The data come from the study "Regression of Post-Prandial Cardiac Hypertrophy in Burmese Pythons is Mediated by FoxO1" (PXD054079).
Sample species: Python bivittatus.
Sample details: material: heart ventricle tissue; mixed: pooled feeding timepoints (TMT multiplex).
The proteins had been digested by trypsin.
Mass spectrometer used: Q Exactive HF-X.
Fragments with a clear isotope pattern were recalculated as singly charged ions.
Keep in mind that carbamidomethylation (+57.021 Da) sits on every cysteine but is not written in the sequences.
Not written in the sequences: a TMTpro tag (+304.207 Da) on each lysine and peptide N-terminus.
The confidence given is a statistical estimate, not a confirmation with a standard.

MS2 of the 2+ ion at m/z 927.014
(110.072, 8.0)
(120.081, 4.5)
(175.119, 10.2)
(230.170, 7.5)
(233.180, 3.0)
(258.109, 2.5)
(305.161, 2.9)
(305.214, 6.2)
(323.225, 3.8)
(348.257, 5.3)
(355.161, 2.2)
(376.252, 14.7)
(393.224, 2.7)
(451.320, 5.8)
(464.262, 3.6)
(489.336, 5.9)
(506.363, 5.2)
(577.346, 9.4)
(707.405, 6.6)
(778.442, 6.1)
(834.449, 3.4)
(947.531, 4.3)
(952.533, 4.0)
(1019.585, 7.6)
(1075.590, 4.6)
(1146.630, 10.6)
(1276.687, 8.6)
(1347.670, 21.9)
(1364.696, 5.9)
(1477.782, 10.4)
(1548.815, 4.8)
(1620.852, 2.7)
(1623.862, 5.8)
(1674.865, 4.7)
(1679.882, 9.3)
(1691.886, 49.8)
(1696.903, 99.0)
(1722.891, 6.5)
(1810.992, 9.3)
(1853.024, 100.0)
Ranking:
1. ALW[Dioxidation]AQLQELAAFR (prob. 90%)
Modifications: dioxidation on W3 | Formula: C79[13C]7H134N20[15N]2O23 | Share of listed intensity explained: 52% | Bond coverage: 10 of 12 | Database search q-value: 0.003 | Taxon: Python bivittatus
Marked peaks: 120.081 Imm-F, 175.119 y1, 305.161 y2-NH3, 305.214 intact tag, 348.257 a1, 376.252 b1, 393.224 y3, 464.262 y4, 489.336 b2, 577.346 y5, 707.405 b3, 778.442 b4, 834.449 y7, 947.531 y8, 1019.585 b6, 1075.590 y9, 1146.630 y10, 1276.687 b8, 1347.670 y11-NH3, 1364.696 y11, 1477.782 y12, 1853.024 prec